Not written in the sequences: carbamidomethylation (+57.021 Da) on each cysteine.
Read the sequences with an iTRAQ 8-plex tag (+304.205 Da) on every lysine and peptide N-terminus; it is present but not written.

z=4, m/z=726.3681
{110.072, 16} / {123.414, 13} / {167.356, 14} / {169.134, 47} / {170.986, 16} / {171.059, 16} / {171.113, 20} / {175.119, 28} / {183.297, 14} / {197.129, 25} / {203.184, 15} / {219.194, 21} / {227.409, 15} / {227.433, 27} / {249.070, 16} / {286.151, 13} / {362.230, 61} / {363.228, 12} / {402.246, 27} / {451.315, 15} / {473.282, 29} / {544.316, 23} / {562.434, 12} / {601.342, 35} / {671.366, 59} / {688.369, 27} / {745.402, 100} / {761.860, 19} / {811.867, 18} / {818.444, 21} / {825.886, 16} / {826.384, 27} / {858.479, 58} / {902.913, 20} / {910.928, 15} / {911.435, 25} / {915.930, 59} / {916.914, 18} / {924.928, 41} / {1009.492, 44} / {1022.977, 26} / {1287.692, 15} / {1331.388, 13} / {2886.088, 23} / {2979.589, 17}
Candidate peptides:
1. GPPDFSSDEEREPTPVLGSGAAVAGR (secure, 99%)
Mods: only the fixed ones | Molecular formula: C117[13C]7H196N35[15N]O44 | Explained intensity: 62% | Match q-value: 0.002 | Residues the ladder does not order: P2-D4, S6-E12, P13-T14, P15-V16, V23-G25
Peaks accounted for:
m/z 175.119: y1 +R
m/z 402.246: y4 +VAG
m/z 473.282: y5 +A
m/z 544.316: y6 +A
m/z 601.342: y7 +G
m/z 688.369: y8 +S
m/z 745.402: y9 +G
m/z 858.479: y10 +L
m/z 362.230: b1 +G
m/z 671.366: b4 +PPD
m/z 818.444: b5 +F
m/z 825.886: b12^2+
m/z 924.928: b14^2+ +PT
m/z 1022.977: b16^2+ +PV
m/z 286.151: y3-NH3
m/z 915.930: b14-H2O^2+
m/z 169.134: int PV-CO
m/z 171.113: int LG
m/z 197.129: int PV
m/z 826.384: b12^2+ isotope

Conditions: The sample was taken from Capra hircus. Experimental condition: strain: Anhui white goat; material: ovary; itraq mix: prepubertal and pubertal ovaries. Protease for the digest: trypsin. Instrument for these spectra: Q Exactive HF.